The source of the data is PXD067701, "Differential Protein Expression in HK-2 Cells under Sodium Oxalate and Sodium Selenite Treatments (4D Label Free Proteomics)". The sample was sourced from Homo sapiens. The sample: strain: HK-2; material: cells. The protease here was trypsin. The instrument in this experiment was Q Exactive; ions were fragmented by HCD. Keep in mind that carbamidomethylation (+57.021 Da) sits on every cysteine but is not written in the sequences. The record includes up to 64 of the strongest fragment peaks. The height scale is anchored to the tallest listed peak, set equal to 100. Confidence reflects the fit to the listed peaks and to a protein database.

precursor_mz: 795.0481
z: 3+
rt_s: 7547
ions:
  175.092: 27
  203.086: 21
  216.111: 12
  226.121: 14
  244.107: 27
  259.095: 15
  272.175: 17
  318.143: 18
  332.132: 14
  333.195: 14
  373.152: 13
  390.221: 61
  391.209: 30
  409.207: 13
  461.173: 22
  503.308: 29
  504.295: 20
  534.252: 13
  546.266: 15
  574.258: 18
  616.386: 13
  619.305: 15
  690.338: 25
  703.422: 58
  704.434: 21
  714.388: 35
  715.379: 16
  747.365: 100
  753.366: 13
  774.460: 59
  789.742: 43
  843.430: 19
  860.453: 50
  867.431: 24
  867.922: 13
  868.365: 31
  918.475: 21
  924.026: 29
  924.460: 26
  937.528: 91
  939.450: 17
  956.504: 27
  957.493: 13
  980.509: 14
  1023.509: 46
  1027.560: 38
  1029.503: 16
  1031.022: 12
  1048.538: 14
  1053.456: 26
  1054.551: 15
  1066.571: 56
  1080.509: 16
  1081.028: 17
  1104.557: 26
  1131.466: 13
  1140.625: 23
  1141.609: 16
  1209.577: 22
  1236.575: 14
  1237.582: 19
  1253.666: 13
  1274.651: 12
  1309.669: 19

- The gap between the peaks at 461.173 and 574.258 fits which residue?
  Observed 113.085, residue mass 113.084, matched to leucine or isoleucine (L/I).

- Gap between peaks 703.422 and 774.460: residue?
  The gap equals 71.038 and corresponds to alanine (A), which has a residue mass of 71.037.

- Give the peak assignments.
  - a2+, 175.092
- b2+, 203.086
- b3+, 332.132
- y2+, 333.195
- int(EGW), 373.152
- y3+, 390.221
- b4+, 461.173
- y4+, 503.308
- a5+, 546.266
- b5+, 574.258
- y5+, 616.386
- y6+, 703.422
- y7+, 774.460
- y8+, 937.528
- y9-H2O+, 1048.538
- y9+, 1066.571
- b10+, 1131.466
- y11+, 1309.669

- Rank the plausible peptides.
  AMEELQDQEGWEYASLIGWK
Confidence: secure

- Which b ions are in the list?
  b2, b3, b4, b5 and b10.

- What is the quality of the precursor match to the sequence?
  Calculated m/z 795.0352 implies an error of +16.2 ppm.

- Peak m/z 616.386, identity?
  You are looking at y5+ at m/z 616.386, which corresponds to the last 5 residues (LIGWK), charge 1+.